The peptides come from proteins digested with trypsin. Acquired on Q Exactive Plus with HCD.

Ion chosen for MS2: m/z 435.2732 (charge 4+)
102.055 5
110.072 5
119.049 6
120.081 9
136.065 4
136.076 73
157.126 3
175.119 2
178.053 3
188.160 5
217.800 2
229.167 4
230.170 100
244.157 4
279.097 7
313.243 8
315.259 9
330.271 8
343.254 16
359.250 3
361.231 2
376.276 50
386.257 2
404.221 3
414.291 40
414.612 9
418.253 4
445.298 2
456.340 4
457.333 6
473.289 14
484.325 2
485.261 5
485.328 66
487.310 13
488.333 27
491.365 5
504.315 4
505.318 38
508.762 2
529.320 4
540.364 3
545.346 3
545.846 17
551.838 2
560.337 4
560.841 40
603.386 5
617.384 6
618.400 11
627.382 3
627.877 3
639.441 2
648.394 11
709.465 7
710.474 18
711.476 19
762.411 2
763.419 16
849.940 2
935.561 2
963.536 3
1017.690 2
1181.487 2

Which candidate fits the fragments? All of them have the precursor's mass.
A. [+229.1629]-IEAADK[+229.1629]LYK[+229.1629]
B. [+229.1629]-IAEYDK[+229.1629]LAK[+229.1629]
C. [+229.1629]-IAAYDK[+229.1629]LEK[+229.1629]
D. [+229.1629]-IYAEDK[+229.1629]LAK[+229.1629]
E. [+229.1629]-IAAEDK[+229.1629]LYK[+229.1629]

Candidate C: [+229.1629]-IAAYDK[+229.1629]LEK[+229.1629].

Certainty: high
Fragment assignments: y(1) at 376.276 | y(2) at 505.318 | y(3) at 618.400 | y(4)^2 at 488.333 | y(5)^2 at 545.846 | y(6)^2 at 627.382 | b(1) at 343.254 | b(2) at 414.291 | b(3) at 485.328 | b(4) at 648.394 | b(5) at 763.419 | b(6)^2 at 560.841 | b(7)^2 at 617.384 | y(1)-NH3 at 359.250 | y(2)-H2O at 487.310 | y(2)-H2O^2 at 244.157 | b(6)-H2O^2 at 551.838 | a(1) at 315.259 | a(3) at 457.333 | internal-YD at 279.097 | internal-DK[+229.1629]-CO at 445.298 | internal-DK[+229.1629] at 473.289 | immonium E at 102.055 | immonium Y at 136.076 | cleaved tag at 230.170